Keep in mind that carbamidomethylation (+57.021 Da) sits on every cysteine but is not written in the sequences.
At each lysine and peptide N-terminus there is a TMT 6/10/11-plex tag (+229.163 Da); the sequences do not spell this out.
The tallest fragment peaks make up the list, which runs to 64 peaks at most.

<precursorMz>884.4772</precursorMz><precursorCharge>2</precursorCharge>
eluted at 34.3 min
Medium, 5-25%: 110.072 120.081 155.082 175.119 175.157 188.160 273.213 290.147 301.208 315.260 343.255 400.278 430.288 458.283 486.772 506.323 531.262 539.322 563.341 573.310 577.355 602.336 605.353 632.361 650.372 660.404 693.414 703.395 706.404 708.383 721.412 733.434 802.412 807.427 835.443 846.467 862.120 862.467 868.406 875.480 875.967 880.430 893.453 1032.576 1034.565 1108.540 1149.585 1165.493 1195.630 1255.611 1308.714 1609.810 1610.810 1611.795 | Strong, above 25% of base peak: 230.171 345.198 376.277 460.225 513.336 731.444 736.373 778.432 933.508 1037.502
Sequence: DDLYVSDAFHK
Assignment confidence: high
PTMs: only the fixed ones; Molecular formula: C75[13C]8H124N16[15N]2O24; Monoisotopic mass: 1766.9245 Da; Precursor error: +8.7 ppm; Matched intensity: 52%; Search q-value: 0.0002; Taxon: Homo sapiens; Measured neutral mass: 1766.940 Da; Stretches of unproven order: none
Peak assignments: 110.07 H immonium, 120.08 F immonium, 230.17 cleaved tag, 345.20 b1, 376.28 y1, 460.23 b2, 513.34 y2, 573.31 b3, 660.40 y3, 708.38 a4, 731.44 y4, 736.37 b4, 835.44 b5, 846.47 y5, 875.97 parent-17^2, 933.51 y6, 1032.58 y7, 1037.50 b7, 1108.54 b8, 1195.63 y8, 1255.61 b9, 1308.71 y9

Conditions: Biological source: Homo sapiens. Sample conditions: run type: fraction series; material: synovial tissue; mixed groups: rheumatoid arthritis pools and osteoarthritis pools; extract: high pH reversed-phase peptide fraction. Proteins were proteolysed with trypsin. Instrument: Q Exactive, HCD.